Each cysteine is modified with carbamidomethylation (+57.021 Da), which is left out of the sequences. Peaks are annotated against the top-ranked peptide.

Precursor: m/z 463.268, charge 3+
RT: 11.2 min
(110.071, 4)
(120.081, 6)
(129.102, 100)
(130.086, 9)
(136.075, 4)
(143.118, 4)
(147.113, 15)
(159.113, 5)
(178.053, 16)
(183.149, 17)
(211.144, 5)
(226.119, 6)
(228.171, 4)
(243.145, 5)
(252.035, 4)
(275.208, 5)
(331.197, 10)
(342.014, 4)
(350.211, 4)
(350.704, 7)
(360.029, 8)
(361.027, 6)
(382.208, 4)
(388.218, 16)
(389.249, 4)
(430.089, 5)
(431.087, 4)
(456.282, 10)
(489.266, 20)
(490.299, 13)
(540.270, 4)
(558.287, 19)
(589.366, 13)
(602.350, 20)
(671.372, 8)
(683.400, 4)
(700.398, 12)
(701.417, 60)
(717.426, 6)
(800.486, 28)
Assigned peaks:
- y1-18, 129.102
- b6, 558.287
- y1, 147.113
- y5, 589.366
- y4, 490.299
- y6-17, 700.398
- y1-17, 130.086
- b7, 671.372
- y6-17(2+), 350.704
- y6, 717.426
- y2, 275.208
- y6-18(2+), 350.211
- y3, 389.249
- b4-18, 382.208
Possible identities:
1. DGKVTGIQVTNKK - 99%
PTMs: none
Calculated monoisotopic mass: 1386.7831 Da
Matched intensity: 44%
Backbone bonds with an ion: 7 of 12
Neutral mass: 1386.782 Da
Order not fixed by the main ion series: D1-G6

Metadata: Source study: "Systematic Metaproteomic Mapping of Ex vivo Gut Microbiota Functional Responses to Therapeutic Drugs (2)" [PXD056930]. Conditions of this sample: organism: human gut metagenome; material: feces (ex vivo cultured gut microbiota). Digestion was done with trypsin. The spectra come from Orbitrap Exploris 480, and fragmentation was by HCD.